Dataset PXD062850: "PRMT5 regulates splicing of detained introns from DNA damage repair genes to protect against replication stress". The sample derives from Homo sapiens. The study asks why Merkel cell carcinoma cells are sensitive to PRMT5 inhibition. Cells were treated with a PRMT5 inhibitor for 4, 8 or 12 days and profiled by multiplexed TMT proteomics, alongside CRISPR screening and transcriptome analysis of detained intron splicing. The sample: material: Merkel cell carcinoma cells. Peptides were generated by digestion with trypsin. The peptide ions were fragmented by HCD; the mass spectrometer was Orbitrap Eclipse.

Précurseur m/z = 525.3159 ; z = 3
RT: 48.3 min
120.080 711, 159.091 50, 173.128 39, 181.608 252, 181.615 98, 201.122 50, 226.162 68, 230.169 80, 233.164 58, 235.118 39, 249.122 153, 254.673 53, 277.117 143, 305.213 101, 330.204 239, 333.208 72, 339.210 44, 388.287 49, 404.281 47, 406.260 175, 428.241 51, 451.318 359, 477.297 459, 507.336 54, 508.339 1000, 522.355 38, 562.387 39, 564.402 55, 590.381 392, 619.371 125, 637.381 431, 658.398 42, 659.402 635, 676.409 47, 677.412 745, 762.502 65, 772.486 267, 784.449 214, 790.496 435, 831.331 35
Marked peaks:
451.318 y1 +K[+304.2071]
226.162 y1^2+
508.339 y2 +G
254.673 y2^2+
637.381 y3 +E
784.449 y4 +F
406.260 b1 +[+304.2071]-T
477.297 b2 +A
590.381 b3 +I
677.412 b4 +S
790.496 b5 +L
619.371 y3-18
659.402 b4-18
772.486 b5-18
562.387 a3
762.502 a5
173.128 internal IS-28
201.122 internal IS
249.122 internal FE-28
277.117 internal FE
120.080 imm. F
305.213 tag ion
Candidates:
- [+304.2071]-TAISLFEGK[+304.2071] (confidence 0.99)
Modified residues: a TMTpro tag on the N-terminus and a TMTpro tag on K9
Protein's organism: Homo sapiens
Order taken from the database: none